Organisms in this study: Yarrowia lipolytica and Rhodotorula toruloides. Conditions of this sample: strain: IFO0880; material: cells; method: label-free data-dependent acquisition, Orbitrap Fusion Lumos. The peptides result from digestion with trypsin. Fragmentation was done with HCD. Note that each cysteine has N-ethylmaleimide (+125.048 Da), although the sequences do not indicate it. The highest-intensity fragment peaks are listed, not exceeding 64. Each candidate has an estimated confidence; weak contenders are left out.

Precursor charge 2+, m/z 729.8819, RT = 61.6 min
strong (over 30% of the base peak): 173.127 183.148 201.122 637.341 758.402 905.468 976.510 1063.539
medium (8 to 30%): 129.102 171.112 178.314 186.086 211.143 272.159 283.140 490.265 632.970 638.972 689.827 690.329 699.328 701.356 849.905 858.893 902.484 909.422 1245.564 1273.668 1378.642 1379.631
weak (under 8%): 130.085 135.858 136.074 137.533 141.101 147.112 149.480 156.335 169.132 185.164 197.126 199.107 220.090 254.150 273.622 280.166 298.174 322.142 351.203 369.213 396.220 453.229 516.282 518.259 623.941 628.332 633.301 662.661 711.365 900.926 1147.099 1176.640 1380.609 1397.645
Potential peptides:
1. ANPISAFPDAVSAAK	high
Chemical formula: C65H103N17O21; Calculated mass: 1457.7514 Da; Precursor mass error: -1.5 ppm; Cleavages seen: 7 of 14; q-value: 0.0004; Neutral mass: 1457.749 Da; Residues the ladder does not order: A1-N2, P8-A14
Fragment annotation: 129.10 = y1-H2O, 130.09 = y1-NH3, 147.11 = y1, 171.11 = internal AV, 183.15 = internal PI-CO, 186.09 = b2, 201.12 = y2-NH3, 211.14 = internal PI, 272.16 = y3-NH3, 280.17 = internal PIS-H2O, 283.14 = b3, 298.17 = internal PIS, 369.21 = internal PISA, 396.22 = b4, 516.28 = internal PISAF, 628.33 = y13-H2O++, 637.34 = y13++, 701.36 = b7, 758.40 = y8, 905.47 = y9, 976.51 = y10, 1063.54 = y11, 1176.64 = y12, 1273.67 = y13